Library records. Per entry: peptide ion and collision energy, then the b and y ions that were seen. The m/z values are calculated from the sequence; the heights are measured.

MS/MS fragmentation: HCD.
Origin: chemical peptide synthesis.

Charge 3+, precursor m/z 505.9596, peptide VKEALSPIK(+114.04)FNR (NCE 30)
175.119 (int. 70) <y1>
228.171 (int. 90) <b2>
289.162 (int. 130) <y2>
314.687 (int. 20) <b6++>
339.688 (int. 110) <y4++>
357.213 (int. 50) <b3>
363.213 (int. 140) <b7++>
396.230 (int. 20) <y5++>
428.250 (int. 30) <b4>
436.230 (int. 699) <y3>
444.756 (int. 829) <y6++>
488.272 (int. 190) <y7++>
540.824 (int. 20) <b9++>
541.334 (int. 90) <b5>
544.814 (int. 30) <y8++>
580.333 (int. 20) <y9++>
628.366 (int. 340) <b6>
644.854 (int. 50) <y10++>
678.368 (int. 999) <y4>
708.902 (int. 140) <y11++>
725.419 (int. 60) <b7>
791.452 (int. 230) <y5>
838.503 (int. 70) <b8>
888.505 (int. 400) <y6>
975.537 (int. 160) <y7>
1088.621 (int. 30) <y8>
1159.658 (int. 10) <y9>

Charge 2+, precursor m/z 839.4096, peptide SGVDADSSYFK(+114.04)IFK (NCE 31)
145.061 (int. 230) <b2>
147.113 (int. 390) <y1>
244.129 (int. 559) <b3>
294.181 (int. 659) <y2>
359.156 (int. 779) <b4>
407.265 (int. 380) <y3>
430.193 (int. 270) <b5>
545.220 (int. 260) <b6>
567.303 (int. 50) <y8++>
632.252 (int. 80) <b7>
649.403 (int. 370) <y4>
660.335 (int. 60) <y10++>
717.849 (int. 150) <y11++>
767.383 (int. 70) <y12++>
795.894 (int. 60) <y13++>
796.472 (int. 539) <y5>
959.535 (int. 480) <y6>
1029.416 (int. 50) <b10>
1046.567 (int. 669) <y7>
1133.599 (int. 969) <y8>
1248.626 (int. 999) <y9>
1271.554 (int. 80) <b11>
1319.663 (int. 490) <y10>
1384.638 (int. 50) <b12>
1434.690 (int. 480) <y11>

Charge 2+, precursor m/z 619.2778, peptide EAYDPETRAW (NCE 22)
201.087 (int. 173) <b2>
205.097 (int. 250) <y1>
276.134 (int. 135) <y2>
364.150 (int. 77) <b3>
380.193 (int. 403) <y6++>
432.235 (int. 38) <y3>
437.706 (int. 96) <y7++>
479.177 (int. 135) <b4>
517.233 (int. 96) <b9++>
519.238 (int. 77) <y8++>
533.283 (int. 77) <y4>
662.326 (int. 58) <y5>
759.378 (int. 999) <y6>
874.405 (int. 230) <y7>
1033.458 (int. 192) <b9>
1037.469 (int. 154) <y8>

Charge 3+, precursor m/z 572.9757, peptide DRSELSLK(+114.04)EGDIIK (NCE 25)
147.113 (int. 250) <y1>
260.197 (int. 140) <y2>
344.667 (int. 40) <b6++>
373.281 (int. 80) <y3>
458.759 (int. 549) <y7++>
488.210 (int. 190) <b4>
515.301 (int. 380) <y8++>
522.278 (int. 280) <b8++>
545.329 (int. 440) <y5>
558.817 (int. 160) <y9++>
586.799 (int. 110) <b9++>
601.294 (int. 440) <b5>
615.359 (int. 50) <y10++>
672.823 (int. 160) <b11++>
674.372 (int. 999) <y6>
688.326 (int. 569) <b6>
729.365 (int. 160) <b12++>
785.907 (int. 120) <b13++>
801.410 (int. 689) <b7>
916.510 (int. 490) <y7>
1029.594 (int. 70) <y8>
1043.548 (int. 40) <b8>
1116.626 (int. 40) <y9>